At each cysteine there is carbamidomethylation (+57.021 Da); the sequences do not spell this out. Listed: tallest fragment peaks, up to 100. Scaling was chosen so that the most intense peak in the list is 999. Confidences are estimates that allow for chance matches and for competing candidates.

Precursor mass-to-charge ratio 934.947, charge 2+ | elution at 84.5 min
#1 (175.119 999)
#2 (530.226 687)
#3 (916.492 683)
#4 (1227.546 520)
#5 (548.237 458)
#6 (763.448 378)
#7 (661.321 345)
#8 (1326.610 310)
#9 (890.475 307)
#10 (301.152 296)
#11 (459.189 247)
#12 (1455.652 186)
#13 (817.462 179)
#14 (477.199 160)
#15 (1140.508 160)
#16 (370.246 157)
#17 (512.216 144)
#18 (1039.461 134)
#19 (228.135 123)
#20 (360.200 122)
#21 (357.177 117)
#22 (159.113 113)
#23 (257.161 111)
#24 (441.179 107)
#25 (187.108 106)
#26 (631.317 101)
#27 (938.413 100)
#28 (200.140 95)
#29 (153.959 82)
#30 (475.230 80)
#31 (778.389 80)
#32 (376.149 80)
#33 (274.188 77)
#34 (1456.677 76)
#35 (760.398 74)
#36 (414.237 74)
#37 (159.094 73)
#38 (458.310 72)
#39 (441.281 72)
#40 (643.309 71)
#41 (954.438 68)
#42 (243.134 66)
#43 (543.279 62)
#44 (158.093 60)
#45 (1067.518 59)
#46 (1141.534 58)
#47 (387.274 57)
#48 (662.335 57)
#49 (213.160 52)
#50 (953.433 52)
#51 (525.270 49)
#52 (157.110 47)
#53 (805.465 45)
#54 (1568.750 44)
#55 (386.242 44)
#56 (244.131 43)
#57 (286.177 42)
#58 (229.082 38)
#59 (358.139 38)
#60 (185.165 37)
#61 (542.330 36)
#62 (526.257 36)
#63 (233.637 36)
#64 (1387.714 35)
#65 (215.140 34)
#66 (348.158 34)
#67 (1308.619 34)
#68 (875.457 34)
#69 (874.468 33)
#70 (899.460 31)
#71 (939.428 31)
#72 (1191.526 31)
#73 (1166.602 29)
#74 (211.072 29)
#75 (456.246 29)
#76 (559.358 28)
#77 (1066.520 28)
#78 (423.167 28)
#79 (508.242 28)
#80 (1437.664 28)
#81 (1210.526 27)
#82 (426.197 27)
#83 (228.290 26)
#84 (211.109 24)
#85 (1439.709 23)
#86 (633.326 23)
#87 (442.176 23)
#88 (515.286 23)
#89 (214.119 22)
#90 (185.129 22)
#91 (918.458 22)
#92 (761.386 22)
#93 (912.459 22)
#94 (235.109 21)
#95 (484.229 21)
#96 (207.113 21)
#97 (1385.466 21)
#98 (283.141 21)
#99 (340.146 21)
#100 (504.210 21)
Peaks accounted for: 175.119 y1 +R; 360.200 y3 +AN; 475.230 y4 +D; 631.317 y6 +GV; 778.389 y7 +F; 938.413 y8 +C; 1039.461 y9 +T; 1140.508 y10 +T; 1227.546 y11 +S; 1326.610 y12 +V; 1455.652 y13 +E; 1568.750 y14 +L; 187.108 b2 +SV; 301.152 b3 +N; 414.237 b4 +L; 543.279 b5 +E; 157.110 y1-H2O; 158.093 y1-NH3; 1210.526 y11-NH3; 1308.619 y12-H2O; 1437.664 y13-H2O; 283.141 b3-H2O; 525.270 b5-H2O; 526.257 b5-NH3; 159.113 a2; 386.242 a4; 515.286 a5; 357.177 int NLE; 456.246 int VNLE
Peptide: SVNLEVSTTCFGVDANR [firm, 99%]
Modified residues: only the fixed ones
Molecular formula: C77H125N23O29S
Matched intensity: 38%
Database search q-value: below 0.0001

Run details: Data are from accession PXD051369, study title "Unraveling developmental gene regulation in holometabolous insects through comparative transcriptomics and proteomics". Sample organism: Bombyx mori. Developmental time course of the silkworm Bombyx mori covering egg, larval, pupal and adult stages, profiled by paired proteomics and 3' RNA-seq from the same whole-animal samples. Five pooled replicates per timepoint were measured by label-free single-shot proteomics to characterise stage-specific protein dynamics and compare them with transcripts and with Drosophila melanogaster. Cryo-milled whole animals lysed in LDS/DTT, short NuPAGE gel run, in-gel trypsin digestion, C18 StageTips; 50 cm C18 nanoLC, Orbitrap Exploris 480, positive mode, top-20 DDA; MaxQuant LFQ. Experimental condition: material: whole animal; time: pupa, day 3 post-pupation; stage: pupa. Protease: trypsin. Fragmentation was carried out by HCD, with Orbitrap Exploris 480 as the instrument.